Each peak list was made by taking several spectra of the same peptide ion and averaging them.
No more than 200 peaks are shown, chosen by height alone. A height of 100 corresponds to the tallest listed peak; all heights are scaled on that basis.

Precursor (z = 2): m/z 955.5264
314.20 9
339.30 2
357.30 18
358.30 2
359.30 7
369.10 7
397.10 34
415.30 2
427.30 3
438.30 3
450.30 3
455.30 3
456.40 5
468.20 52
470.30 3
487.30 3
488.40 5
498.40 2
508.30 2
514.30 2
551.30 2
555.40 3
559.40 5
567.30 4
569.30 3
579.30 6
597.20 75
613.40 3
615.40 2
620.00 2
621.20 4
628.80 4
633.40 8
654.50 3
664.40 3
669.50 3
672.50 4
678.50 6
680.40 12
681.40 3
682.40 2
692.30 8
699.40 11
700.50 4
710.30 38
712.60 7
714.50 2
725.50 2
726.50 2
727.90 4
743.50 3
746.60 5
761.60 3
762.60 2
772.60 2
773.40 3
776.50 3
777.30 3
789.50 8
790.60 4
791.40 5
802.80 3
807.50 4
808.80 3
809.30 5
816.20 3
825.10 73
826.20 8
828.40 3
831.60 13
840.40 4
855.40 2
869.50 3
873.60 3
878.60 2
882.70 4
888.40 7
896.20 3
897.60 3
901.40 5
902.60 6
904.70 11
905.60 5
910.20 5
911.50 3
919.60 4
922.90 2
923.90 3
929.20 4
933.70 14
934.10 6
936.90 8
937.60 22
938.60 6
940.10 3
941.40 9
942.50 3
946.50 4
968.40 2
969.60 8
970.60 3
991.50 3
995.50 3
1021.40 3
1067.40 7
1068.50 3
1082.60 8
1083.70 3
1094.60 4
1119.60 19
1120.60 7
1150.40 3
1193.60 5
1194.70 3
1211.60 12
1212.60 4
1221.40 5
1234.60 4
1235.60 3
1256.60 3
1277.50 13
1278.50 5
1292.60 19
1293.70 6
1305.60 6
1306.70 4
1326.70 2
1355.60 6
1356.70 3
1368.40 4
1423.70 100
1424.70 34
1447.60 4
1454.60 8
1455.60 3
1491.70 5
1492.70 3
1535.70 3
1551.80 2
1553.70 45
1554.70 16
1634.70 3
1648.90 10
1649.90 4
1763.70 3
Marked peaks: 357.30 = y3, 456.40 = y4, 555.40 = y5, 654.50 = y6, 725.50 = y7, 969.60 = y9, 1082.60 = y10, 1211.60 = y11, 1326.70 = y12, 1423.70 = y13, 1551.80 = y14, 1648.90 = y15, 825.10 = y15^2, 904.70 = y16^2, 487.30 = b4, 699.40 = b6, 828.40 = b7, 941.40 = b8, 1256.60 = b11, 1355.60 = b12, 1454.60 = b13, 1553.70 = b14, 339.30 = y3-H2O, 567.30 = b5-NH3, 1021.40 = b9-NH3, 1535.70 = b14-H2O, 358.30 = y3 isotope, 700.50 = b6 isotope, 942.50 = b8 isotope, 970.60 = y9 isotope, 1083.70 = y10 isotope, 1212.60 = y11 isotope, 1356.70 = b12 isotope, 1424.70 = y13 isotope, 1455.60 = b13 isotope, 1554.70 = b14 isotope, 1649.90 = y15 isotope
Candidate: TC[+57.0215]PKPDELPFAVVVPLK, firm, 99%
PTMs: carbamidomethylation on C2 | Monoisotopic mass: 1909.0383 Da

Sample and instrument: Sample from Rattus norvegicus. Precursor fragmentation: CID. Expect fragment mass errors of up to 0.5 m/z.